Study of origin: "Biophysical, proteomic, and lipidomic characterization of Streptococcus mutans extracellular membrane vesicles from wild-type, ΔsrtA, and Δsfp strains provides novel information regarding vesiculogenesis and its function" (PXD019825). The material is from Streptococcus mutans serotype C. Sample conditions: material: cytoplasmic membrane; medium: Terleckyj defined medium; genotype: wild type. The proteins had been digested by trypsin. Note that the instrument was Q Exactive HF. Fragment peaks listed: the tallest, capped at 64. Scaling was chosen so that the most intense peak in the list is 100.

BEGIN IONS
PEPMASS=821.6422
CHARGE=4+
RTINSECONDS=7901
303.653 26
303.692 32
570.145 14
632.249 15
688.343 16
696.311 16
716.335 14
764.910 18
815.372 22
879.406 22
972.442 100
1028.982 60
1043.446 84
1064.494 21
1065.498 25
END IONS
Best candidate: KLENNDEEALALWQWFRDESLMEFNR (strong, 90%)
Error: -0.2 ppm
Intensity explained: 67%
Protein: Arginine--tRNA ligase (argS, Q8DRW2)
Species: Streptococcus mutans
Peaks accounted for:
696.311  y5
815.372  y12²⁺
879.406  y13²⁺
972.442  b8
1028.982  y15²⁺
1043.446  b9
1064.494  y16²⁺